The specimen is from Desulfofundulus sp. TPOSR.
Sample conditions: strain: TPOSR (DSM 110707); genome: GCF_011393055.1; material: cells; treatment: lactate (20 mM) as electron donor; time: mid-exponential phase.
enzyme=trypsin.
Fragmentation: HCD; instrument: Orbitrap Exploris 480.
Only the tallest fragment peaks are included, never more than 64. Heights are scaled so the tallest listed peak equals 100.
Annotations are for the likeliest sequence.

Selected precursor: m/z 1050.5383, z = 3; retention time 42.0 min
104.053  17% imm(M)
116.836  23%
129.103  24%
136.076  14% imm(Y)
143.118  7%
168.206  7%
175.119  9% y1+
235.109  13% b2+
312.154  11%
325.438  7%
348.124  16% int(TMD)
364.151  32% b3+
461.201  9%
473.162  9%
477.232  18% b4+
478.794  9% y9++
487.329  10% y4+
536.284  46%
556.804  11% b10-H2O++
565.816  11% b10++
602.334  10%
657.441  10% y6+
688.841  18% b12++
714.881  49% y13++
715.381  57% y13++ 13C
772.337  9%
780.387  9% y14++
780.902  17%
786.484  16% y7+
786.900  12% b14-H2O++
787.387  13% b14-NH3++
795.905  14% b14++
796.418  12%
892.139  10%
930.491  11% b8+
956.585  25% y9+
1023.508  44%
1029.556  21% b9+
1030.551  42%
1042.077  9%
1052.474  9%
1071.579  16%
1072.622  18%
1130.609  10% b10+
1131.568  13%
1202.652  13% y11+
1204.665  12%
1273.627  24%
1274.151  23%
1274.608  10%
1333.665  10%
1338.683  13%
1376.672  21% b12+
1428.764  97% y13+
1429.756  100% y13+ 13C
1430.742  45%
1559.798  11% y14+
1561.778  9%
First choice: YAELKPDIVTMDITMPEMDGIEAVKAIR
ID confidence: near certain, 99%
Close rivals: -
Mods: none | Precursor mass error: +2.3 ppm | Observed mass: 3148.593 Da | Cleavage: one end was not made by the enzyme